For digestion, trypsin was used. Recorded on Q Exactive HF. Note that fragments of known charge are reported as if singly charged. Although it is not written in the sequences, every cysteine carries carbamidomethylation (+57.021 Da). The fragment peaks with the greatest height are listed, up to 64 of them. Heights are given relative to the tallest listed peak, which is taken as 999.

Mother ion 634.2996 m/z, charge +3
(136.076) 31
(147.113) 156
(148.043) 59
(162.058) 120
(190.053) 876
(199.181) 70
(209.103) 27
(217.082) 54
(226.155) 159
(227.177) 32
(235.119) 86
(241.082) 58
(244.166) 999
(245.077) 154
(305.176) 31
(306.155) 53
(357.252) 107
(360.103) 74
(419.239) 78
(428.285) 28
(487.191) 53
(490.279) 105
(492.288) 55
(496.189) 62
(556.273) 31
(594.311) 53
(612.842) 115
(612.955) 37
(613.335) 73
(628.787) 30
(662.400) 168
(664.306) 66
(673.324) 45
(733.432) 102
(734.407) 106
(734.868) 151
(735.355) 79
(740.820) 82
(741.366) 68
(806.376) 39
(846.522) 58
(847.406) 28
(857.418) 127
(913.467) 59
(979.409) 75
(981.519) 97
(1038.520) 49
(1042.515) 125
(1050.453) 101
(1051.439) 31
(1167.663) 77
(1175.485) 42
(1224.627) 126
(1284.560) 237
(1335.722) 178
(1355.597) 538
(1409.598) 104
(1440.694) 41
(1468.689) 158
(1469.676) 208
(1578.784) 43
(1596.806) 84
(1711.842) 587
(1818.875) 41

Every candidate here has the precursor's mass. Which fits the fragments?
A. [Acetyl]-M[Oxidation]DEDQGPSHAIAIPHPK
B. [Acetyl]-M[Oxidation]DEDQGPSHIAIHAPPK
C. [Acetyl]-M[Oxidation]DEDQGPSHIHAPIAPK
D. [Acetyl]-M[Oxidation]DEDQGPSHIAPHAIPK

Chosen: D ([Acetyl]-M[Oxidation]DEDQGPSHIAPHAIPK).

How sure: high
Peak identities: 147.113 y1, 244.166 y2, 357.252 y3, 428.285 y4, 662.400 y6, 733.432 y7, 846.522 y8, 492.288 y9^2+, 1167.663 y11, 612.842 y12^2+, 1596.806 y15, 1711.842 y16, 190.053 b1, 226.155 y2-H2O, 1335.722 y13-NH3, 1578.784 y15-H2O, 847.406 y16-H2O^2+, 241.082 b2-CH4SO, 162.058 a1, 209.103 internal HA, 217.082 internal DE-CO, 235.119 internal PH, 245.077 internal DE, 306.155 internal APH, 360.103 internal DED, 419.239 internal HIAP